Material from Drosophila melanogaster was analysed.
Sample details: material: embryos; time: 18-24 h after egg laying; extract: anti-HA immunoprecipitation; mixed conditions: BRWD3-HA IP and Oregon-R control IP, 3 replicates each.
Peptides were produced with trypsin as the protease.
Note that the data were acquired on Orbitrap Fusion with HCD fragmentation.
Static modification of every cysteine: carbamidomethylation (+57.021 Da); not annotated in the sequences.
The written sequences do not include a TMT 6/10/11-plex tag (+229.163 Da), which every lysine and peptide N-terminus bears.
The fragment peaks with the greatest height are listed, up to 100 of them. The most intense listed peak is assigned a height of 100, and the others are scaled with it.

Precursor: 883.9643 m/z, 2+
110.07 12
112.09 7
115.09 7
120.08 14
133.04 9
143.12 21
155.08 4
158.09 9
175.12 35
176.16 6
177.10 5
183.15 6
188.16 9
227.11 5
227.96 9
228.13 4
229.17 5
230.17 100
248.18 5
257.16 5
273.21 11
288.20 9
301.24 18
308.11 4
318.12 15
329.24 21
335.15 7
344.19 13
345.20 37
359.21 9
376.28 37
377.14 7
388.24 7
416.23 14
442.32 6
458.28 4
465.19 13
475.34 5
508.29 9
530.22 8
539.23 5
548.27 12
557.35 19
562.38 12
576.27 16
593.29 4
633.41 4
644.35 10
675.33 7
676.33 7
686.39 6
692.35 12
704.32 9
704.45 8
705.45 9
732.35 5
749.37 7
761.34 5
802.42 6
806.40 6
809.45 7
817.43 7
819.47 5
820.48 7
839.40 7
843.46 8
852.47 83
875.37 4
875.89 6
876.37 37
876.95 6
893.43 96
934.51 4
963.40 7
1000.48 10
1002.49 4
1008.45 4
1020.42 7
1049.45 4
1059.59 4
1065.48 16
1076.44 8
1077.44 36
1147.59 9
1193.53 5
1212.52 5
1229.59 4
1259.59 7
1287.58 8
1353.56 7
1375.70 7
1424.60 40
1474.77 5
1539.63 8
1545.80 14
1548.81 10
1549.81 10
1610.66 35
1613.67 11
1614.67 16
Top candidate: VIDEM[Oxidation]DDAASVK
Confidence in the match: 90%
Theoretical neutral mass: 1765.9174 Da
Explained intensity: 19%
Bond coverage: 11 of 11
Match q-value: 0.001
From protein: Restin homolog (CLIP-190, Q9VJE5)
Position in protein: 1480-1491
Species: Drosophila melanogaster
Precursor neutral mass: 1765.914 Da
Stretches of unproven order: none
Matched peaks: tag ion at 230.17; y1 at 376.28; b1 at 329.24; b3 at 557.35; a1 at 301.24; y3 at 562.38; y5 at 704.45; b2 at 442.32; b4 at 686.39; y6 at 819.47; y2 at 475.34; y4 at 633.41; y7 at 934.51